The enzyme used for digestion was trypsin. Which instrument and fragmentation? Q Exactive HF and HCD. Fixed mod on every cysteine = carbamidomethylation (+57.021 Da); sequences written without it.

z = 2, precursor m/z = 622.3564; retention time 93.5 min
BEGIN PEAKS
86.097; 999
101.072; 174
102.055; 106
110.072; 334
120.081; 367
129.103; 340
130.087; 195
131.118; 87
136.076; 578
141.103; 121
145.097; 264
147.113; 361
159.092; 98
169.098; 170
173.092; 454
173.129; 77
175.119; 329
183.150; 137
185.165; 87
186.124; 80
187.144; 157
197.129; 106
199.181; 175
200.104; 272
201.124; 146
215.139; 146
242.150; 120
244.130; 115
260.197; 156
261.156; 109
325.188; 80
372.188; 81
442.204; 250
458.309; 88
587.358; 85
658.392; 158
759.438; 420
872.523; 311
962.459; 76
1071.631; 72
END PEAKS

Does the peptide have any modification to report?
No, none to report.

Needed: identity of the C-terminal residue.
R = arginine.

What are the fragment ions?
175.12: y1, 458.31: y4, 587.36: y5, 658.39: y6, 759.44: y7, 872.52: y8, 173.09: b2, 244.13: b3, 372.19: b4, 145.10: a2, 86.10: immonium L/I, 101.07: immonium Q, 102.06: immonium E

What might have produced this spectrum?
TAAQLTAEAVLR (99%)